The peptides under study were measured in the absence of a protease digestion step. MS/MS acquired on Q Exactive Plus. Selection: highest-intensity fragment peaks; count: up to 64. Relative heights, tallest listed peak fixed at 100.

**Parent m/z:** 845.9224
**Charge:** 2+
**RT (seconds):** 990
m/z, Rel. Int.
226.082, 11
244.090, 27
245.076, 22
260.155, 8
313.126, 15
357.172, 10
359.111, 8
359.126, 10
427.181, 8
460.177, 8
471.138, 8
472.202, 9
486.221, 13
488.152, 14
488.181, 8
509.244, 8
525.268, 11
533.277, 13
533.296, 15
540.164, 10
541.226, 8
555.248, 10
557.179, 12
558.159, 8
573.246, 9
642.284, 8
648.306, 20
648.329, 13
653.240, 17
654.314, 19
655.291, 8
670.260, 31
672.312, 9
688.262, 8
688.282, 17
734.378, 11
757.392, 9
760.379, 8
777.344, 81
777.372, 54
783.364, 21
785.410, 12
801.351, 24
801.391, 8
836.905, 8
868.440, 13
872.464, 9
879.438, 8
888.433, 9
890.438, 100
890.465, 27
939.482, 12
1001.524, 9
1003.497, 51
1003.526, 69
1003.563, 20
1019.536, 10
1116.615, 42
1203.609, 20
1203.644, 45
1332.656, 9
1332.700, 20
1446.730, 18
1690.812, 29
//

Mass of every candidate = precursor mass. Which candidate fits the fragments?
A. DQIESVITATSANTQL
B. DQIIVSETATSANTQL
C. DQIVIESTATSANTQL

A. For the b and y ions, the match counts are 9 for A, 5 for B and 5 for C.

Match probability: 99%
Interpreted peaks: b2-H2O 226.082, b2 244.090, y2 260.155, b3 357.172, b4 486.221, b5-H2O 555.248, b5 573.246, b6-H2O 654.314, b6-NH3 655.291, b6 672.312, y7 734.378, b7 785.410, parent-H2O++ 836.905, b8-H2O 868.440, y9-H2O 888.433, b9-H2O 939.482, y10-H2O 1001.524, y10 1019.536